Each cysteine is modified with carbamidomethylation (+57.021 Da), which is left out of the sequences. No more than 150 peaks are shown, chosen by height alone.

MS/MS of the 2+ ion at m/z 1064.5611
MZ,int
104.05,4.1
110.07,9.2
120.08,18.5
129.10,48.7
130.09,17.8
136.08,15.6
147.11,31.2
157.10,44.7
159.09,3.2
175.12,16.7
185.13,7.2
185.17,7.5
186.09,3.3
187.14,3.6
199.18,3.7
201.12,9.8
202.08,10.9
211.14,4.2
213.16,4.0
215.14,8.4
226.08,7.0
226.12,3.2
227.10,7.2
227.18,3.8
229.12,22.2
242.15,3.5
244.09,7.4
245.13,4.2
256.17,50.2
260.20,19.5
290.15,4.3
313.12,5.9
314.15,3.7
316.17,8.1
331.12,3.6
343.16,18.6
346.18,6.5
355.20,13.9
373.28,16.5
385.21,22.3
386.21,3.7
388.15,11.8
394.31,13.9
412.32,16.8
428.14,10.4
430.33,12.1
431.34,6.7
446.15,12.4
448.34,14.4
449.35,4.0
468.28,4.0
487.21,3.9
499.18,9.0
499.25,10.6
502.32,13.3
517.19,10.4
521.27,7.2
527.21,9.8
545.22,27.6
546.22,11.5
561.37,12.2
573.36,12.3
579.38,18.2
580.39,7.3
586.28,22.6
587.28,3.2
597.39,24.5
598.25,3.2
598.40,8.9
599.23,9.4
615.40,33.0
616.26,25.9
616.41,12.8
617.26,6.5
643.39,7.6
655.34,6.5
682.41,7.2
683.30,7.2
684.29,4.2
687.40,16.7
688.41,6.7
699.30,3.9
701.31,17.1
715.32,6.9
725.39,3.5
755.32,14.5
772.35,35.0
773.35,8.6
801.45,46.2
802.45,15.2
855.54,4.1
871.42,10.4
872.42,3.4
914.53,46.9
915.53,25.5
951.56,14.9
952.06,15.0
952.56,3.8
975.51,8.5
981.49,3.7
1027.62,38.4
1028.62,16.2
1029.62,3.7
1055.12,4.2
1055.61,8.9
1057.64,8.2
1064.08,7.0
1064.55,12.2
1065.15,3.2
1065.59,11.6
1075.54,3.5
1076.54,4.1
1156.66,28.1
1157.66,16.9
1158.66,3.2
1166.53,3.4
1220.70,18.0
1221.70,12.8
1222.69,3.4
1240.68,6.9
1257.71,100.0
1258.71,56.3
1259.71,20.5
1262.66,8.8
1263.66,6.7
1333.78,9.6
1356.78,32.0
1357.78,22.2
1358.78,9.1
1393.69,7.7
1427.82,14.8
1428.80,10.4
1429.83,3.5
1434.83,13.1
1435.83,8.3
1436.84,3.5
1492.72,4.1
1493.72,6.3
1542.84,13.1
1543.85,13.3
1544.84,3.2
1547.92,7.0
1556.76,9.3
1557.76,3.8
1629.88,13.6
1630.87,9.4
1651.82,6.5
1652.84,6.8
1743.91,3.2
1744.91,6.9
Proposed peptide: [Carbamyl]-IVENSDAVTEILNNAELLK (prob. 99%)
Formula: C91H154N24O34
Theoretical neutral mass: 2127.1059 Da
Mass error: +0.8 ppm
Bonds covered: 18 of 18
Protein: 26S proteasome non-ATPase regulatory subunit 5 (PSMD5, Q16401)
Species: Homo sapiens
Order taken from the database: none
Interpreted peaks: a1 129.10, y1-NH3 130.09, y1 147.11, b1 157.10, int(NA) 186.09, int(IL-CO) 199.18, int(VT) 201.12, int(NS) 202.08, int(EN-H2O) 226.08, int(IL) 227.18, int(VE) 229.12, int(EN) 244.09, b2 256.17, y2 260.20, int(ENS-H2O) 313.12, int(ENS) 331.12, int(VEN) 343.16, y3 373.28, b3 385.21, int(NSDA) 388.15, int(ENSD) 446.15, b4 499.25, y4 502.32, y5 573.36, b5 586.28, b5 isotope 587.28, b6-H2O 683.30, b6-NH3 684.29, y6 687.40, y6 isotope 688.41, b6 701.31, b7-NH3 755.32, b7 772.35, b7 isotope 773.35, y7 801.45, y7 isotope 802.45, b8 871.42, b8 isotope 872.42, y8 914.53, y8 isotope 915.53, y9 1027.62, y9 isotope 1028.62, y9 2nd isotope 1029.62, y10 1156.66, y10 isotope 1157.66, y10 2nd isotope 1158.66, y11-NH3 1240.68, y11 1257.71, y11 isotope 1258.71, y11 2nd isotope 1259.71, y12 1356.78, y12 isotope 1357.78, y12 2nd isotope 1358.78, y13 1427.82, y14 1542.84, y14 isotope 1543.85, y14 2nd isotope 1544.84, y15 1629.88, y15 isotope 1630.87, y16 1743.91

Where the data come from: The sample was prepared from Homo sapiens. Conditions of this sample: material: bladder tissue; method: LC-MS/MS, Q Exactive HF. The sample was digested using trypsin. Note that fragmentation was by HCD.